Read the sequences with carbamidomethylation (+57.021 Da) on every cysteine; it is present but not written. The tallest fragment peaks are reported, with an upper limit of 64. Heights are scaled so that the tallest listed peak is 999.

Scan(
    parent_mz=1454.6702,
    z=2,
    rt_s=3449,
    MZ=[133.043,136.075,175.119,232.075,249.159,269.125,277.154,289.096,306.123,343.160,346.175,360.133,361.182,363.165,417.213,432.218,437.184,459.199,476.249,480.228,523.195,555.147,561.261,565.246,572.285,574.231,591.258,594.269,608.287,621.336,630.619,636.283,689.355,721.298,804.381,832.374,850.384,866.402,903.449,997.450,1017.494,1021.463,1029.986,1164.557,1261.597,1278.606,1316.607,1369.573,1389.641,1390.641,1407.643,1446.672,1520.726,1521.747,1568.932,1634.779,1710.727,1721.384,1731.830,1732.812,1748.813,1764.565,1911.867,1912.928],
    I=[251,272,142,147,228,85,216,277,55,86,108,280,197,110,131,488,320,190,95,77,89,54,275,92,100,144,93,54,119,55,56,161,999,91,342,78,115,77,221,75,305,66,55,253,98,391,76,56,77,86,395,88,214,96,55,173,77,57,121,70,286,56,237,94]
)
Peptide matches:
- YLCAGAVDFYNNLENFNVDKEAGER: 99%
Modifications: only the fixed ones | Bonds covered: 20 of 24 | Precursor neutral mass: 2907.326 Da
Ions assigned:
689.355: y6
432.218: y4
1407.643: y12
1278.606: y11
804.381: y7
437.184: b3
1017.494: y9
1748.813: y15
360.133: internal CAGA
289.096: internal CAG
561.261: y5
136.075: Y immonium
1164.557: y10
133.043: C(cam) immonium
1911.867: y16
249.159: a2
903.449: y8
277.154: b2
1520.726: y13
361.182: y3
1634.779: y14
636.283: b6
232.075: internal CA
175.119: y1
608.287: a6
850.384: b8
565.246: b5
343.160: internal GAVD
1390.641: y12-18 isotope
832.374: b8-18
1389.641: y12-18
866.402: y15-17^2
997.450: b9
1021.463: y17-17^2
1029.986: y17^2

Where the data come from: Organism of origin: Homo sapiens. Experimental condition: clinical group: histologically normal; time: fetal; material: heart; extract: basic reversed-phase peptide fractionation; method: basic reversed-phase fractionation, LTQ Orbitrap Elite; fraction: 12. Proteins were digested with trypsin. For these spectra the fragmentation method was HCD.